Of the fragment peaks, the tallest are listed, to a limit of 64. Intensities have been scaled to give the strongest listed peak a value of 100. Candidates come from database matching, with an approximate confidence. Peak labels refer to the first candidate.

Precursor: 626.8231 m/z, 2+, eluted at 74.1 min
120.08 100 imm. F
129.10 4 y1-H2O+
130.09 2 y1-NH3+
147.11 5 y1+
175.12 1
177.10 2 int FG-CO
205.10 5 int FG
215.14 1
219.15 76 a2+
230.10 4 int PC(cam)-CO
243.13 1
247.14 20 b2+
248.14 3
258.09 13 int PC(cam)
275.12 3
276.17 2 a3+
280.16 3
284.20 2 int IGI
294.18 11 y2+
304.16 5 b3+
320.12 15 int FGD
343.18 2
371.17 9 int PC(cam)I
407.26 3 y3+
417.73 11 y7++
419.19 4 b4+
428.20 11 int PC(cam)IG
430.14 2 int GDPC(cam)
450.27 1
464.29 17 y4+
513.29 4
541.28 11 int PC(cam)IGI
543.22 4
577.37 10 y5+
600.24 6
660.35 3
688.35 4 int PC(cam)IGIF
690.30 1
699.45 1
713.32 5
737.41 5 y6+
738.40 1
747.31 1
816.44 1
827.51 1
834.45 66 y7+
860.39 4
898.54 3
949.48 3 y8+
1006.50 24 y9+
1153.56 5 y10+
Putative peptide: VFGDPC(cam)IGIFK (prob. 0.99)
PTMs: carbamidomethylation on C6; Theoretical neutral mass: 1251.6322 Da; Matched intensity: 89%; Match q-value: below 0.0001; Measured neutral mass: 1251.632 Da; Stretches of unproven order: none

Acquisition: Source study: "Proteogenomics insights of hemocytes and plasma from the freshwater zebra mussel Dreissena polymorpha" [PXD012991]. In terms of species, the sample is from Dreissena polymorpha. Digestion was done with trypsin. Instrument | Q Exactive.